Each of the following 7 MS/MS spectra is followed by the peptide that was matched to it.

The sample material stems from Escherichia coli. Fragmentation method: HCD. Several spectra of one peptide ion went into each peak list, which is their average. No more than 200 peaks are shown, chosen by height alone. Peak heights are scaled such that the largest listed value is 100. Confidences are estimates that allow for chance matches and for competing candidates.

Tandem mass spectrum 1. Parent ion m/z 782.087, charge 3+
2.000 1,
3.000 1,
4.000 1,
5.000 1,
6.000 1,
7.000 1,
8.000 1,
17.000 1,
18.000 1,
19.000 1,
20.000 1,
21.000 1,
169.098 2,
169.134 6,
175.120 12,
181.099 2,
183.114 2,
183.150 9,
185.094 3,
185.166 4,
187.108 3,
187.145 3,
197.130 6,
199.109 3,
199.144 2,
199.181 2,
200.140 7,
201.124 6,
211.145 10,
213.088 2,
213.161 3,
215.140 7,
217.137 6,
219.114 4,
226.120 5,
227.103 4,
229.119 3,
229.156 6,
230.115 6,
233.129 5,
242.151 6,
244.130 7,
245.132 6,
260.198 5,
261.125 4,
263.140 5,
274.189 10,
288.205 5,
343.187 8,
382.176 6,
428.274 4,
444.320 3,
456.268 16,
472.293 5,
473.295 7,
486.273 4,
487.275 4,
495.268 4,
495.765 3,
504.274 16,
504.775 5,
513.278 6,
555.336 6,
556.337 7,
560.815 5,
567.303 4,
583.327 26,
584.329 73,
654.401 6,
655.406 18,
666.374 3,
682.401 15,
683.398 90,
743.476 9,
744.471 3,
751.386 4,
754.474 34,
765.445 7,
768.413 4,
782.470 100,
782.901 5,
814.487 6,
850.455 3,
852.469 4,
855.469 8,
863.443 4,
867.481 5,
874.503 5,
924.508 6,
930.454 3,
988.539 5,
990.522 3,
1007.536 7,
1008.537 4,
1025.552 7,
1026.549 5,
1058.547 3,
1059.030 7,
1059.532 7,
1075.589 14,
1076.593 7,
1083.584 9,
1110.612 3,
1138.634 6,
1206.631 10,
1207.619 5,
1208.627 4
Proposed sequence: QGQLRGGAVGTLMSNMGLELALK
Confidence: 99%
Share of listed intensity explained: 23% | Bond coverage: 13 of 22 | Order taken from the database: Q1-R5, G6-A8, G17-E19, L22-K23
Marked peaks: 260.198 y2, 444.320 y4, 486.273 y9-NH3++, 504.274 b11-H2O++, 504.775 b11-H2O++ iso1, 513.278 b11++, 555.336 a5, 556.337 y5-NH3, 560.815 b12-H2O++, 583.327 b5, 743.476 y7, 744.471 y7 iso1, 751.386 b8-NH3, 768.413 b8, 850.455 b9-NH3, 867.481 b9, 874.503 y8, 924.508 b10, 988.539 y9, 1007.536 b20++, 1025.552 b11, 1026.549 b11 iso1, 1058.547 y10-NH3, 1075.589 y10, 1076.593 y10 iso1, 1138.634 b12, 1206.631 y11, 1207.619 y11 iso1, 1208.627 y11 iso2

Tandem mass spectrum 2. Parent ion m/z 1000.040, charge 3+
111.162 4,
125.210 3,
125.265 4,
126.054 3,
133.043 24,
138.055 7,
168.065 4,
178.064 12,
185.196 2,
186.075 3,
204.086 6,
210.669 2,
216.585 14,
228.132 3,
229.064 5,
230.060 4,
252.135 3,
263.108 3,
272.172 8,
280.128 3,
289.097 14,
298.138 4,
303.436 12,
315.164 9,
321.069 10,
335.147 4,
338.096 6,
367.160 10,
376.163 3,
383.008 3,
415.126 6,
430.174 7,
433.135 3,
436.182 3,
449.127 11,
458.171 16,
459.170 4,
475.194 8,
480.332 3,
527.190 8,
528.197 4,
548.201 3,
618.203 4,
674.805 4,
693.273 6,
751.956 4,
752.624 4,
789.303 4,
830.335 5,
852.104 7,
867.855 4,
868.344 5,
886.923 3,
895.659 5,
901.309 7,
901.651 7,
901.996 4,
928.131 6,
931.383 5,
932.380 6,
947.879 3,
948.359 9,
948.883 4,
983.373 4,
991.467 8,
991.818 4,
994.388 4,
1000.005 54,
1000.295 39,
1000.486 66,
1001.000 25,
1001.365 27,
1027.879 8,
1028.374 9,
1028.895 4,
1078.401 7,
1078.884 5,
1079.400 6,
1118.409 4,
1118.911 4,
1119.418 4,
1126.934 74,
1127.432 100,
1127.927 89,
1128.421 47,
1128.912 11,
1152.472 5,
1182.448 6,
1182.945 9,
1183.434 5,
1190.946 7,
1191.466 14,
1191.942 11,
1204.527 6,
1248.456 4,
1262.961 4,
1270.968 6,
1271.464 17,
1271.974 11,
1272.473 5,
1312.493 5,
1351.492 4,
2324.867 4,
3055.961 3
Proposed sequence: Q(-17.03)SVC(+57.02)C(+57.02)QPTC(+57.02)C(+57.02)RPTC(+57.02)C(+57.02)ETTC(+57.02)C(+57.02)HPR
Confidence: 99%
Share of listed intensity explained: 49% | Bond coverage: 11 of 22 | Order taken from the database: Q1-V3, R11-E16, T18-H21, P22-R23
Marked peaks: 133.043 imm(C(cam)), 272.172 y2, 280.128 b3-H2O, 298.138 b3, 430.174 a4, 449.127 C(+57.02)C(+57.02)Q internal, 458.171 b4, 459.170 b4 iso1, 548.201 VC(+57.02)C(+57.02)Q internal, 618.203 b5, 830.335 y6, 867.855 y13++, 868.344 y13++ iso1, 931.383 y7, 947.879 y14++, 994.388 precursor-NH3+++, 1027.879 y15++, 1028.374 y15++ iso1, 1078.401 y16++, 1118.409 y17-NH3++, 1118.911 y17-NH3++ iso1, 1119.418 y17-NH3++ iso2, 1126.934 y17++, 1127.432 y17++ iso1, 1127.927 y17++ iso2, 1128.421 y17++ iso3, 1182.448 y18-NH3++, 1182.945 y18-NH3++ iso1, 1183.434 y18-NH3++ iso2, 1190.946 y18++, 1191.466 y18++ iso1, 1270.968 y19++, 1271.464 y19++ iso1, 1271.974 y19++ iso2, 1272.473 y19++ iso3

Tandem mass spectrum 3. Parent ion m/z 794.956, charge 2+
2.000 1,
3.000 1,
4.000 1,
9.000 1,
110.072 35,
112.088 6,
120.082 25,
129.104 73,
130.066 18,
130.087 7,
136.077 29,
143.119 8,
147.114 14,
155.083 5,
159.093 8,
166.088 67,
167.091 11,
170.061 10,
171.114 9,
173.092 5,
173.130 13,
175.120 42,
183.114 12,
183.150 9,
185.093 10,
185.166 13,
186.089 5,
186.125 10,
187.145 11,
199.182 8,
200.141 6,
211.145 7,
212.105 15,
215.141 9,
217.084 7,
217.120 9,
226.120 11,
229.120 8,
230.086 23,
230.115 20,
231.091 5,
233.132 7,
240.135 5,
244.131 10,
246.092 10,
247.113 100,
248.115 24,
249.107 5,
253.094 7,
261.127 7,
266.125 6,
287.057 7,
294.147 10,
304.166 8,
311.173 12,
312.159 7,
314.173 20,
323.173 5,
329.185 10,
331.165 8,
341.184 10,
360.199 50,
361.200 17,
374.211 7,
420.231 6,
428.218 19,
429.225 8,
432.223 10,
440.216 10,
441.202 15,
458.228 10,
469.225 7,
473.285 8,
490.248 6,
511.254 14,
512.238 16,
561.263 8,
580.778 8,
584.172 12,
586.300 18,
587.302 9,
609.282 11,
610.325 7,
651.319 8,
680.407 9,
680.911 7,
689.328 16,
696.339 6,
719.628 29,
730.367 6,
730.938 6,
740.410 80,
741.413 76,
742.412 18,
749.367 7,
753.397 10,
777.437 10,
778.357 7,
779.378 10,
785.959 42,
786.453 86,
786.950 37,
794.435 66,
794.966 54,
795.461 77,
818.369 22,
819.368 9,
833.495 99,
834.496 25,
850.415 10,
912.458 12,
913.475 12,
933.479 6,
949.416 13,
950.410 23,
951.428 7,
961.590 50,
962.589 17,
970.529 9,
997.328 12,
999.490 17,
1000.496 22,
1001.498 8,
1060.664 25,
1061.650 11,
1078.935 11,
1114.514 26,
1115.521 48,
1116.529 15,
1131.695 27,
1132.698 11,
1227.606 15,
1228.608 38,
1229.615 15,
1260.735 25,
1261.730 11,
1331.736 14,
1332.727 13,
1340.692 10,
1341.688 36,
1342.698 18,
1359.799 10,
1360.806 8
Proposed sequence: QTVEAVKPLSFTLR
Confidence: 99%
Share of listed intensity explained: 33% | Bond coverage: 8 of 13 | Order taken from the database: P8-L13
Marked peaks: 112.088 imm(R-NH3), 120.082 imm(F), 175.120 y1, 212.105 b2-H2O, 230.115 b2, 311.173 b3-H2O, 312.159 b3-NH3, 329.185 b3, 440.216 b4-H2O, 441.202 b4-NH3, 458.228 b4, 511.254 b5-H2O, 512.238 b5-NH3, 610.325 b6-H2O, 680.407 y12++, 680.911 y12++ iso1, 730.938 y13++, 785.959 precursor-H2O++, 786.453 precursor-NH3++, 786.950 precursor-NH3++ iso1, 794.966 precursor++, 795.461 precursor++ iso1, 833.495 y7, 834.496 y7 iso1, 961.590 y8, 962.589 y8 iso1, 1060.664 y9, 1131.695 y10, 1132.698 y10 iso1, 1260.735 y11, 1261.730 y11 iso1, 1359.799 y12, 1360.806 y12 iso1

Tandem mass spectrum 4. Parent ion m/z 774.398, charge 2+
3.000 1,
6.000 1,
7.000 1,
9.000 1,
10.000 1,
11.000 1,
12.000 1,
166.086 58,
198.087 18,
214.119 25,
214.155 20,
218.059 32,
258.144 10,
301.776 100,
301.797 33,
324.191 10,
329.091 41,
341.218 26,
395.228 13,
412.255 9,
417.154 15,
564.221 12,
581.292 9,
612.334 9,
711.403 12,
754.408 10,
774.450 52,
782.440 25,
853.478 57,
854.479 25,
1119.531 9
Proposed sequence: QLVAEGIAAIQC(+57.02)GAF
Confidence: 90%
Share of listed intensity explained: 49% | Bond coverage: 6 of 14 | Order taken from the database: Q1-V3, E5-I7, I10-A14
Marked peaks: 166.086 y1, 214.155 a2, 218.059 C(+57.02)G internal, 324.191 b3-NH3, 341.218 b3, 395.228 b4-NH3, 412.255 b4, 417.154 QC(+57.02)GA internal, 581.292 b6-NH3, 711.403 b7, 782.440 b8, 853.478 b9, 854.479 b9 iso1

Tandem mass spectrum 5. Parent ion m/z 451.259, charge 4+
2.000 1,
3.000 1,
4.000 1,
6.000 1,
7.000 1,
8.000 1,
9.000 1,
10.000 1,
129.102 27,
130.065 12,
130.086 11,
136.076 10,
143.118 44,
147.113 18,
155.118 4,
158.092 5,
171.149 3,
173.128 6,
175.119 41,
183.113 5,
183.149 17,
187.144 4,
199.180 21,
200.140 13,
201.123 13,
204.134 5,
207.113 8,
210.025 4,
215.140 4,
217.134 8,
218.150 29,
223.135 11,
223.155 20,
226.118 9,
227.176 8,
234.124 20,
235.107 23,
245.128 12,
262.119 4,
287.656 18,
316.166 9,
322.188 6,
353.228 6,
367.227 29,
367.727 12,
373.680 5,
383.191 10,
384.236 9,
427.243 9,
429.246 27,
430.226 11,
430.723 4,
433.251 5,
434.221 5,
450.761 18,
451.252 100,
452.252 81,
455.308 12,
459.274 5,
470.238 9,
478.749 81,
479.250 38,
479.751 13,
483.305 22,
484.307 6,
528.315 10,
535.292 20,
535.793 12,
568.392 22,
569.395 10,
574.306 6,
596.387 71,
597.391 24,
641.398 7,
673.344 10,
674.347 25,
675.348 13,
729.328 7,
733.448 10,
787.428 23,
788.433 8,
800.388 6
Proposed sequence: RAVGVLHLPLGDENRR
Confidence: 99%
Share of listed intensity explained: 49% | Bond coverage: 10 of 15 | Order taken from the database: R1-G4, G11-D12, N14-R15
Marked peaks: 158.092 y1-NH3, 175.119 y1, 223.135 y3++, 287.656 y4++, 367.227 b7++, 367.727 b7++ iso1, 373.680 y6++, 383.191 PLGD internal, 384.236 b4, 430.226 y7++, 430.723 y7++ iso1, 451.252 precursor++++, 455.308 a5, 470.238 y8-NH3++, 478.749 y8++, 479.250 y8++ iso1, 479.751 y8++ iso2, 483.305 b5, 484.307 b5 iso1, 535.292 y9++, 535.793 y9++ iso1, 568.392 a6, 569.395 a6 iso1, 574.306 y4, 596.387 b6, 597.391 b6 iso1, 729.328 y6-NH3, 733.448 b7

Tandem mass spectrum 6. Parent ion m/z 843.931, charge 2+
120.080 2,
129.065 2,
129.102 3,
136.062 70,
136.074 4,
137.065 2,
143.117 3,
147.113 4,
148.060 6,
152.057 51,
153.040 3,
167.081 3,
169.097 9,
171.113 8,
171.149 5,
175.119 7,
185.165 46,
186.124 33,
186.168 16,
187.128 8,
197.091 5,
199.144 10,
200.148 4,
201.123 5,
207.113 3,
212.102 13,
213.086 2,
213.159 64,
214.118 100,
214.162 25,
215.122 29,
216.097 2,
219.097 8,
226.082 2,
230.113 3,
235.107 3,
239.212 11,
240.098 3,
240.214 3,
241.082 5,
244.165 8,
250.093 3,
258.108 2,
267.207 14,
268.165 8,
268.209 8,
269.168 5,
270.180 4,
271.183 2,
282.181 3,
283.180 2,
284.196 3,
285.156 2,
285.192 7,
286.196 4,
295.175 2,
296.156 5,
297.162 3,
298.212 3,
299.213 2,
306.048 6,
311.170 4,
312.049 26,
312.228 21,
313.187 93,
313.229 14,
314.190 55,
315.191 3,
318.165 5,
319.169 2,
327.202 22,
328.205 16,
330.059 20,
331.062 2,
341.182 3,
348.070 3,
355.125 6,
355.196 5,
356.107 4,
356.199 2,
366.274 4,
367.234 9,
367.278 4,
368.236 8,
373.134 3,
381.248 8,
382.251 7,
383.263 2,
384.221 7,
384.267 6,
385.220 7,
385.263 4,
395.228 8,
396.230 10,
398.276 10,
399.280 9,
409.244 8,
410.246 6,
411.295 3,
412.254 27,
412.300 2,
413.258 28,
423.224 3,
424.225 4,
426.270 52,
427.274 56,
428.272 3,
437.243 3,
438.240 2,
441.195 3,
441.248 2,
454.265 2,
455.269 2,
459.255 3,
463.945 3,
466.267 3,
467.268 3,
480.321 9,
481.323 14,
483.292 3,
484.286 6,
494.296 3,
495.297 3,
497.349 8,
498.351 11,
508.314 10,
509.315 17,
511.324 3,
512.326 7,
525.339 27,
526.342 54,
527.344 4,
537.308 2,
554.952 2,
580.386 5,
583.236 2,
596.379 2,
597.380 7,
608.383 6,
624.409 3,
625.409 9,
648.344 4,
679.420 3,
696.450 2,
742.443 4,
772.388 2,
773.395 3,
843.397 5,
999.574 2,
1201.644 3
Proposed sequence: QEDIDSGTVGLINTPK
Confidence: 90%
Share of listed intensity explained: 7% | Bond coverage: 8 of 15 | Order taken from the database: Q1-E2, D5-S6, G7-V9, G10-I12, N13-T14
Marked peaks: 129.102 y1-H2O, 147.113 y1, 230.113 a2, 240.098 b2-H2O, 241.082 b2-NH3, 244.165 y2, 258.108 b2, 327.202 y3-H2O, 355.125 b3-H2O, 356.107 b3-NH3, 373.134 b3, 412.254 y8-H2O++, 441.248 y4-H2O, 459.255 y4, 583.236 b5-H2O, 742.443 y7, 999.574 y10, 1201.644 y12

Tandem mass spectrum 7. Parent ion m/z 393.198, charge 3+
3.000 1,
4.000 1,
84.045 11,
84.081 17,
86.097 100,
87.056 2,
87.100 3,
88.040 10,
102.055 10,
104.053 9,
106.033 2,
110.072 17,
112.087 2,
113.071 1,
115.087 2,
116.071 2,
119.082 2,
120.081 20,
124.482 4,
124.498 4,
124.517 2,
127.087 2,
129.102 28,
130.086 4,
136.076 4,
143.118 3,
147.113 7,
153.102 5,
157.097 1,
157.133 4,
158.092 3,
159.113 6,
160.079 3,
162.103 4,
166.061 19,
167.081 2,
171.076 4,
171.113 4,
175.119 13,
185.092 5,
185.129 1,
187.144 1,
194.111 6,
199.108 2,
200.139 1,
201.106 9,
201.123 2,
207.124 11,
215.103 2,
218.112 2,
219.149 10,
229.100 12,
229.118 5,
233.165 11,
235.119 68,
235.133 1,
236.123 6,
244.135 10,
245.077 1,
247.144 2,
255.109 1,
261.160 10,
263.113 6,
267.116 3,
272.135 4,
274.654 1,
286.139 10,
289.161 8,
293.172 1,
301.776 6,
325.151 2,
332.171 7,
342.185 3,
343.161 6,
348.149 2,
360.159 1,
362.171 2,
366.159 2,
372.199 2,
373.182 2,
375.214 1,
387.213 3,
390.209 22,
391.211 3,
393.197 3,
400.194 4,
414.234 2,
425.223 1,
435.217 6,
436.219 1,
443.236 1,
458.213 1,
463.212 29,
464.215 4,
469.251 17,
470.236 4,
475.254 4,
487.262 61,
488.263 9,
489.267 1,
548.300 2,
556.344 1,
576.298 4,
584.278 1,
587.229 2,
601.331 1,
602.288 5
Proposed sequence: PHPMIDPTNR
Confidence: 99%
Share of listed intensity explained: 63% | Bond coverage: 8 of 9 | Order taken from the database: P1-H2
Marked peaks: 86.097 imm(L/I), 87.056 imm(N), 87.100 imm(L/I) iso1, 88.040 imm(D), 104.053 imm(M), 110.072 imm(H), 112.087 imm(R-NH3), 158.092 y1-NH3, 171.113 PT-CO internal, 175.119 y1, 199.108 PT internal, 201.106 PM-CO internal, 201.123 ID-CO internal, 207.124 a2, 229.100 PM internal, 229.118 ID internal, 235.119 b2, 235.133 y4-H2O++, 236.123 b2 iso1, 244.135 y4++, 272.135 y2-NH3, 289.161 y2, 332.171 b3, 342.185 PMI internal, 360.159 MID internal, 366.159 HPM internal, 372.199 y3-H2O, 373.182 y3-NH3, 390.209 y3, 391.211 y3 iso1, 393.197 precursor+++, 435.217 a4, 436.219 a4 iso1, 463.212 b4, 464.215 b4 iso1, 469.251 y4-H2O, 470.236 y4-NH3, 487.262 y4, 488.263 y4 iso1, 489.267 y4 iso2, 548.300 a5, 576.298 b5, 584.278 y5-H2O, 602.288 y5